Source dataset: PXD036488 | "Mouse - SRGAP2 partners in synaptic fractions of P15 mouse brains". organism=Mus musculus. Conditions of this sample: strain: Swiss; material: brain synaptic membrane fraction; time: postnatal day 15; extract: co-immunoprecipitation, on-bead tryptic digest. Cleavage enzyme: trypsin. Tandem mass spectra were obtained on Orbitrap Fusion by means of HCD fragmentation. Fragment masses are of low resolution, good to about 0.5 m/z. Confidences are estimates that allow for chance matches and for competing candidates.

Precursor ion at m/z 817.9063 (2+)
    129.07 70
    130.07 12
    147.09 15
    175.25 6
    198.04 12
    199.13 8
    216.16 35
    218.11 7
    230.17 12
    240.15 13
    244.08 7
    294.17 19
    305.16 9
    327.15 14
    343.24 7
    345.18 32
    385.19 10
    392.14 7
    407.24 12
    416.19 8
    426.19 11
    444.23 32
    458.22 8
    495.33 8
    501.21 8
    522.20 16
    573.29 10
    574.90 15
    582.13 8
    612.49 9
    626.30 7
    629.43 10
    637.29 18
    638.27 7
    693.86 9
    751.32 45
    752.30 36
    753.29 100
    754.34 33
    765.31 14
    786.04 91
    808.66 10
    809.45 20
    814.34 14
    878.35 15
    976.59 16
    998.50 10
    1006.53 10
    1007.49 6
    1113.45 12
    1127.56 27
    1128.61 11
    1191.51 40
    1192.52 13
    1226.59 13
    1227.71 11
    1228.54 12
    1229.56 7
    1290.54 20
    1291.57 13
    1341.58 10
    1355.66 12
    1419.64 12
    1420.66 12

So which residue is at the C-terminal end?
It is lysine (K).

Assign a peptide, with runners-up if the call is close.
#1 SKEVGQQLQDDLM(ox)K 0.99

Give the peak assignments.
y1 147.09, y2 294.17, y3 407.24, y4 522.20, y5 637.29, y6 765.31, y7 878.35, y8 1006.53, y10 1191.51, y11 1290.54, y12 1419.64, b2 216.16, b3 345.18, b4 444.23, b5 501.21, b6 629.43, b9 998.50, b10 1113.45, b11 1228.54, b12 1341.58, y1-H2O 129.07, b2-H2O 198.04, b3-H2O 327.15, b4-H2O 426.19, a4 416.19, y5 M+1 638.27, y8 M+1 1007.49, y10 M+1 1192.52, b11 M+1 1229.56, y11 M+1 1291.57, y12 M+1 1420.66

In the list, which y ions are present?
y1, y2, y3, y4, y5, y6, y7, y8, y10, y11 and y12.

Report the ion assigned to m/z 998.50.
Peak m/z 998.50 -> b9: the first 9 residues (SKEVGQQLQ), charge 1+.

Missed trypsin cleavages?
1, namely after K2.

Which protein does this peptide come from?
SLIT-ROBO Rho GTPase-activating protein 2 (Srgap2, Q91Z67), residues 142 to 155.